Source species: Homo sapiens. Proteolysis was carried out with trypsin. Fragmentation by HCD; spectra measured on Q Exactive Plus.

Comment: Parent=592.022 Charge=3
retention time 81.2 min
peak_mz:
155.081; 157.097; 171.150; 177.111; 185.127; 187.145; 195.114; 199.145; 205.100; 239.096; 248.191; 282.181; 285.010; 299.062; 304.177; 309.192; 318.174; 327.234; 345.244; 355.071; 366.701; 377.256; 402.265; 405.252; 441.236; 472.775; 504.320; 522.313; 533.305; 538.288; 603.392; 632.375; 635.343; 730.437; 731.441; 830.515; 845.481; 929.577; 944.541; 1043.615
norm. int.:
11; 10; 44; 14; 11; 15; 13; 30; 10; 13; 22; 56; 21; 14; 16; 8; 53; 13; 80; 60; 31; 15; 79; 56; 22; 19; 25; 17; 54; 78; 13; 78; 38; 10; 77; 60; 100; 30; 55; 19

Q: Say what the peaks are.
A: y2 at 248.191 | y3 at 345.244 | y4 at 402.265 | y5 at 533.305 | y6 at 632.375 | y7 at 731.441 | y8 at 830.515 | y9 at 929.577 | b4 at 441.236 | b5 at 538.288 | b6 at 635.343 | b8 at 845.481 | b9 at 944.541 | b10 at 1043.615 | y3-H2O at 327.234 | int. GP at 155.081 | int. VV-CO at 171.150 | int. PP at 195.114 | int. VV at 199.145 | int. PPPI at 405.252 | int. PPPIV at 504.320 | int. PPPIVV at 603.392

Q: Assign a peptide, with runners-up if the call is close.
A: TPLEPPPIVVVVMGPPK(+4.03) [0.90]; or PTLEPPPIVVVVMGPPK(+4.03) [0.10]

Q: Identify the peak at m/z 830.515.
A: Peak at m/z 830.515, assigned y8: the last 8 residues (VVVMGPPK), charge 1+.

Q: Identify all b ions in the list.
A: b4, b5, b6, b8, b9 and b10.

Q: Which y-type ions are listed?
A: y2, y3, y4, y5, y6, y7, y8 and y9.

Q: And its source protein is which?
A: Ribosome biogenesis protein BMS1 homolog (BMS1, Q14692), residues 76 to 92.